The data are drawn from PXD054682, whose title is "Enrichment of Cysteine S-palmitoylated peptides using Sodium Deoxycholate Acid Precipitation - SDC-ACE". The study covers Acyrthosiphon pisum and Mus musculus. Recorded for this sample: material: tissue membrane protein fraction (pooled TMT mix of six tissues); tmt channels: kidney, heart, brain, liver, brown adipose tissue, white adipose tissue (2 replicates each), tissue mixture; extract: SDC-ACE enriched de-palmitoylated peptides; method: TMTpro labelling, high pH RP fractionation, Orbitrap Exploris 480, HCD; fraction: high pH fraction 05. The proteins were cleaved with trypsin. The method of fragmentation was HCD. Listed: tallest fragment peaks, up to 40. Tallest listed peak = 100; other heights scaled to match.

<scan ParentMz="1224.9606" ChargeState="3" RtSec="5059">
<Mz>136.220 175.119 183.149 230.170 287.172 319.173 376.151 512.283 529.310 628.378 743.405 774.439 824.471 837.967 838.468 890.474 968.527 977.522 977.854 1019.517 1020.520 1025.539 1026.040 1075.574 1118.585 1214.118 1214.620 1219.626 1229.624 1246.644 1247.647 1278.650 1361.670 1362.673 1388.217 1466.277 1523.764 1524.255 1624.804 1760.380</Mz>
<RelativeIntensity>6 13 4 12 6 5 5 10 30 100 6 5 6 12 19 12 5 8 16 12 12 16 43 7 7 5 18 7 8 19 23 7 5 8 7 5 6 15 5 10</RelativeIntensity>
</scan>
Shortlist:
1. GSGIQWDLRK[TMTpro]TQPYDVYDQVEFDVPIGSR - 90%
Matched intensity: 62%; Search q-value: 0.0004; From protein: NADH dehydrogenase [ubiquinone] iron-sulfur protein 2, mitochondrial (Ndufs2, Q91WD5); Residues: 295-323; Taxon: Mus musculus; Order taken from the database: G1-Q12, P13-D15, V16-Y17, P25-I26, G27-S28
Peak assignments: 175.119 (y1+), 319.173 (y3+), 376.151 (internal PYD), 512.283 (y5-NH3+), 529.310 (y5+), 628.378 (y6+), 743.405 (y7+), 837.967 (b12++), 838.468 (b12++ isotope), 890.474 (y8+), 1019.517 (y9+), 1020.520 (y9+ isotope), 1025.539 (b15++), 1118.585 (y10+), 1214.118 (b18++), 1229.624 (y11-NH3+), 1246.644 (y11+), 1247.647 (y11+ isotope), 1361.670 (y12+), 1362.673 (y12+ isotope)